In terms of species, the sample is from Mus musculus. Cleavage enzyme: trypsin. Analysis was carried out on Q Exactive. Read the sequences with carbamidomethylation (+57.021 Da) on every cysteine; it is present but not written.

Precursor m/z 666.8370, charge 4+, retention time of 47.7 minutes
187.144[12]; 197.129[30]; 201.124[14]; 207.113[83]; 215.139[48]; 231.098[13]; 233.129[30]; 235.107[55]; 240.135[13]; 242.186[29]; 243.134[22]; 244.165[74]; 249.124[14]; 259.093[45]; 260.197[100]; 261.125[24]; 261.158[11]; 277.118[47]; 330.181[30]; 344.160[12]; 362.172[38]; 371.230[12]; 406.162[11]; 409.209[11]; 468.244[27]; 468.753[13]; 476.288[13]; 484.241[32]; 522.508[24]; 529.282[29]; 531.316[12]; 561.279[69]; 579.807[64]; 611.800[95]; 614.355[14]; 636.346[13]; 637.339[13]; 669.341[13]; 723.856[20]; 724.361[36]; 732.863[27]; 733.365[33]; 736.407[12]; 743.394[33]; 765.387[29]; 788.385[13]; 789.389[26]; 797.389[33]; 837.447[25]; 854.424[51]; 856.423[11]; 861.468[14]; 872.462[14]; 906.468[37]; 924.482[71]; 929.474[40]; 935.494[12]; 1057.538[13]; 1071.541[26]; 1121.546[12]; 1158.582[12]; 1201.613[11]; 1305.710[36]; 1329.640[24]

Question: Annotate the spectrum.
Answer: int. LT-CO (187.144); int. LT-H2O (197.129); int. SL (201.124); a(2) (207.113); int. LT (215.139); int. EE-CO (231.098); int. PY-CO (233.129); b(2) (235.107); y(2)-H2O (242.186); int. EL (243.134); int. FE-CO (249.124); int. EE (259.093); y(2) (260.197); int. PY (261.125); int. FE (277.118); b(3)-H2O (330.181); int. PYT-H2O (344.160); int. PYT (362.172); y(3)-H2O (371.230); int. FEE (406.162); y(8)²⁺ (468.244); b(4) (476.288); y(10)-CH4SO²⁺ (529.282); y(5) (531.316); y(10)²⁺ (561.279); y(11)-CH4SO²⁺ (579.807); y(11)²⁺ (611.800); y(6)-CH4SO (614.355); y(13)-H2O²⁺ (723.856); y(13)-NH3²⁺ (724.361); y(13)²⁺ (732.863); y(13)²⁺+i (733.365); b(6) (736.407); y(7)-CH4SO (743.394); y(14)-CH4SO²⁺ (765.387); y(14)-H2O²⁺ (788.385); y(7)-H2O (789.389); y(14)²⁺ (797.389); b(7) (837.447); b(15)-H2O²⁺ (856.423); b(8)-H2O (906.468); b(8) (924.482); b(16)²⁺ (929.474); y(8) (935.494); b(9) (1071.541); y(10) (1121.546); b(11) (1329.640)

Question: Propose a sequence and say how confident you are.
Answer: FSLKPYTSFEELTGEKEM(+15.99)AAELK, confident

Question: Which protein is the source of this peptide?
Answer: Prostaglandin G/H synthase 2 (Ptgs2, Q05769), residues 456 to 478.